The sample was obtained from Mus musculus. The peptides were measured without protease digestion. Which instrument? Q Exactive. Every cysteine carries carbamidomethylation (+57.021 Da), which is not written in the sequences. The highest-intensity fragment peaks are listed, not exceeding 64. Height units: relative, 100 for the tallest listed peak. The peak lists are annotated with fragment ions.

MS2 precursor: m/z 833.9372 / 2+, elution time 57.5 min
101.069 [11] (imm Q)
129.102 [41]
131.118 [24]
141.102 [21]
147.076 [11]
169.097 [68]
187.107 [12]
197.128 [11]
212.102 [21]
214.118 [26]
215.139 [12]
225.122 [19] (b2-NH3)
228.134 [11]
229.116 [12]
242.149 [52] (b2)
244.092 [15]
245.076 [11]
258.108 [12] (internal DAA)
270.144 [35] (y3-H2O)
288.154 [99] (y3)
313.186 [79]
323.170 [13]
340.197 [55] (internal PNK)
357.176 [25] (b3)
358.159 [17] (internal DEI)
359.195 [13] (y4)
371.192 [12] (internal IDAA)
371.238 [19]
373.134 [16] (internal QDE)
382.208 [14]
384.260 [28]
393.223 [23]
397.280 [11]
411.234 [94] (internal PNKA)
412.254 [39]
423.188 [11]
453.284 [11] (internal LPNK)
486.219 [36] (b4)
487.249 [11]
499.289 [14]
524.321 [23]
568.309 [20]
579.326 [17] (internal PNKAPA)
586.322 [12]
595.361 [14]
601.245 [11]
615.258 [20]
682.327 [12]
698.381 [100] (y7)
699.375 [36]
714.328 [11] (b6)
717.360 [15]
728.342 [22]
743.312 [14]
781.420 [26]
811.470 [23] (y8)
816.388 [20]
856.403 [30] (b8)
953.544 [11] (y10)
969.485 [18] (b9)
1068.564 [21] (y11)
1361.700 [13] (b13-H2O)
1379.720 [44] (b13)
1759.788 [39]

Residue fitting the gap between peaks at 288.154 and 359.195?
The peaks are 71.041 apart, matching alanine (A) with residue mass 71.037.

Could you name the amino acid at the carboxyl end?
Threonine, T.

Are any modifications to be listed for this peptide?
No, nothing to report.

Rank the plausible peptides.
LQDEIDAALPNKAPAT [0.99]

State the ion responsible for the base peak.
m/z 698.381: y7, the last 7 residues (PNKAPAT), charge 1+.

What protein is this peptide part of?
Cytochrome P450 3A13 (Cyp3a13, Q64464), residues 331 to 346.